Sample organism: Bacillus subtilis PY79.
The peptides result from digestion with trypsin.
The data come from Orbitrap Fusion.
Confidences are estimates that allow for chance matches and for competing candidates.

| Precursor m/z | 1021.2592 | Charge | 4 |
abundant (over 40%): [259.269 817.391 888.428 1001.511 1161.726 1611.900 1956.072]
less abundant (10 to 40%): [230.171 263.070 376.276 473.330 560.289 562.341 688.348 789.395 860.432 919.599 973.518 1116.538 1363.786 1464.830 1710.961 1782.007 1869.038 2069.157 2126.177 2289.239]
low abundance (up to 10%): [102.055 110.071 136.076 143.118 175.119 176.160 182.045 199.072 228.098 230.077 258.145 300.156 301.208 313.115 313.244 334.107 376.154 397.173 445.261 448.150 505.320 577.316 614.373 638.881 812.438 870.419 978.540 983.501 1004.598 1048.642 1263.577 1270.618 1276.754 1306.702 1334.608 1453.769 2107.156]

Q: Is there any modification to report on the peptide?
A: Yes, namely a TMT 6/10/11-plex tag on the N-terminus, oxidation on M10, a TMT 6/10/11-plex tag on K29 and a TMT 6/10/11-plex tag on K32.

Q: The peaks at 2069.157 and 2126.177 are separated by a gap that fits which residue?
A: Taking the difference yields 57.020, in agreement with glycine (G), residue mass 57.021.

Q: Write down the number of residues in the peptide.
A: A total of 32 residues.

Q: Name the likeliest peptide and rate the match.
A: [TMT6plex]-AGSDQEAIDM[Oxidation]ANDTEYGLSSAVFTSDLEK[TMT6plex]GEK[TMT6plex]
Estimated confidence: secure, 99%
Also possible: none

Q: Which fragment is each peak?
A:
102.06,immonium E
136.08,immonium Y
230.08,internal ND
230.17,whole tag
258.15,internal GLS
263.07,internal DM[Oxidation]
300.16,internal AID
301.21,b1
334.11,internal DM[Oxidation]A
376.15,internal IDM[Oxidation]
376.28,y1
445.26,b3
448.15,internal DM[Oxidation]AN
505.32,y2
560.29,b4
562.34,y3
638.88,y7++
688.35,b5
789.40,a6
817.39,b6
860.43,a7
870.42,b7-H2O
888.43,b7
919.60,y4
973.52,a8
978.54,y14++
983.50,b8-H2O
1001.51,b8
1048.64,y5
1116.54,b9
1161.73,y6
1263.58,b10
1270.62,b11-CH4SO
1276.75,y7
1334.61,b11
1363.79,y8
1464.83,y9
1611.90,y10
1710.96,y11
1782.01,y12
1869.04,y13
1956.07,y14
2069.16,y15
2126.18,y16
2289.24,y17

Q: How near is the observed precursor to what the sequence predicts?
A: Theory gives m/z 1021.2555; the error is then +3.6 ppm.

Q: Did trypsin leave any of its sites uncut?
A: 1 missed: after K29.

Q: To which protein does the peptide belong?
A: Putative aldehyde dehydrogenase AldY (aldY, P94358), residues 392 to 423.

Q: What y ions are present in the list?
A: y1, y2, y3, y4, y5, y6, y7, y8, y9, y10, y11, y12, y13, y14, y15, y16 and y17.